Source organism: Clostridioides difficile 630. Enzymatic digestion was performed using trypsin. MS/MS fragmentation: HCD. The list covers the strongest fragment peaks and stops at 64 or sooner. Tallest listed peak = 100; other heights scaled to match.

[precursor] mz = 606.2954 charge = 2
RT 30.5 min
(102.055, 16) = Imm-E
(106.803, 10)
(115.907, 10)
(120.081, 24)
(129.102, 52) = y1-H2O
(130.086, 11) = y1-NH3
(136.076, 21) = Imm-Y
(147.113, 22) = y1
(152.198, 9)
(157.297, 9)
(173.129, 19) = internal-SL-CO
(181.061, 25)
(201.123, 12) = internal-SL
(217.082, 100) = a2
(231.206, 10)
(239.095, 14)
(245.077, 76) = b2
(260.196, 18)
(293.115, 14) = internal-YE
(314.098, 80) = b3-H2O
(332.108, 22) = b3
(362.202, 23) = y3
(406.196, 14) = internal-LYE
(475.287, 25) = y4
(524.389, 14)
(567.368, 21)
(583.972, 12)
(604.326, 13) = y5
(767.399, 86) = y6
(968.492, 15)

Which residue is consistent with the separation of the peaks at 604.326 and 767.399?
The residue matching the gap of 163.073 is tyrosine (Y), residue mass 163.063.

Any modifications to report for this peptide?
No, none.

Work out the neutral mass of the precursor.
Applying (m/z − 1.00728) × 2 yields 1210.576 Da.

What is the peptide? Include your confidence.
DESLYELNTK, firm, 99%

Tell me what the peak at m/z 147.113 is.
m/z 147.113: y1, the last residue (K), charge 1+.

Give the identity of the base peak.
The ion observed at m/z 217.082 is a2. It represents the first 2 residues (DE), charge 1+, minus CO.

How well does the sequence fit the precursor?
Theoretical m/z 606.2932; mass error +3.7 ppm.